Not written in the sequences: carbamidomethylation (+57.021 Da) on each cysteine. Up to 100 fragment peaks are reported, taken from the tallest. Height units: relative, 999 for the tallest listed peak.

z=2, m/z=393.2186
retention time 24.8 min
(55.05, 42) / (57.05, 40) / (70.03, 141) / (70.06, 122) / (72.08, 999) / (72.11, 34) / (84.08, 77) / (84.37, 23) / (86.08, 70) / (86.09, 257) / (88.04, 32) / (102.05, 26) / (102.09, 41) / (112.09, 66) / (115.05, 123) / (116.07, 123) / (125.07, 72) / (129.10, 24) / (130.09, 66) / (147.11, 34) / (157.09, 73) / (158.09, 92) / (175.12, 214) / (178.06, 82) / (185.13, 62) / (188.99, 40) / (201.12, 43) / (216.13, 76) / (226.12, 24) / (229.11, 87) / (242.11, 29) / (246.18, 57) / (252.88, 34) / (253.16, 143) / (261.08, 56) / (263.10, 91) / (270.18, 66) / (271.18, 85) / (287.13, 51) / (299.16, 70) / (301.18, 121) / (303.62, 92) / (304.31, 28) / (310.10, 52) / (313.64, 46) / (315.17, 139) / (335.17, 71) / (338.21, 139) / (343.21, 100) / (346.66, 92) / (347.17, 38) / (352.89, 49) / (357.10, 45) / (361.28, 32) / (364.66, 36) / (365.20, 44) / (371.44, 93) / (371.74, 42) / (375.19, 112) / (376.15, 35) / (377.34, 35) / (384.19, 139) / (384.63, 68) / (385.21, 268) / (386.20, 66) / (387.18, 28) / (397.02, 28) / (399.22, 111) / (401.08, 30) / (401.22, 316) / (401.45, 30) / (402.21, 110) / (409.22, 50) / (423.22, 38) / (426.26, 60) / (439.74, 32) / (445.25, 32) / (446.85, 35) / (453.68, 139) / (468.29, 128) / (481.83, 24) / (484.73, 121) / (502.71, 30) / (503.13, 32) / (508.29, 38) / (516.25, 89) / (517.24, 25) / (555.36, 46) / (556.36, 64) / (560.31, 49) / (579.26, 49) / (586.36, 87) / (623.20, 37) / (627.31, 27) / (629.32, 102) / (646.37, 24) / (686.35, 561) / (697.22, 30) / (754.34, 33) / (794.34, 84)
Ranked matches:
1) VGLDPER [good, 90%]
Calculated mass: 784.4079 Da; Precursor error: +18.7 ppm; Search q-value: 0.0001; Protein match: DUF63 family protein (HFX_2851, I3R8G1); Position in protein: 8-14; Organism: Haloferax mediterranei; Observed mass: 784.423 Da
Peaks accounted for:
y1: 175.12
y3: 401.22
y4: 516.25
y5: 629.32
y5^2: 315.17
y6: 686.35
b2: 157.09
b3: 270.18
b4: 385.21
y1-NH3: 158.09
y2-NH3: 287.13
y3-NH3: 384.19
y6-NH3^2: 335.17
immonium P: 70.06
immonium V: 72.08
immonium L/I: 86.09
immonium R-NH3: 112.09

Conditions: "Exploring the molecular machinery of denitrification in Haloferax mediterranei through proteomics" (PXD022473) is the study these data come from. Taxonomy: Haloferax mediterranei ATCC 33500. Experimental condition: strain: R-4 (ATCC 33500); material: membrane fraction (detergent micelles); genotype: wild type; treatment: anaerobic with 50 mM nitrate (denitrifying); time: 6 days anaerobic incubation; medium: 20% salt water with 0.5% yeast extract; extract: Triton X-100 solubilised membrane proteins; method: reversed-phase peptide LC, positive ESI QTOF, Auto MS/MS. Protease for the digest: trypsin. How were the ions fragmented? By CID.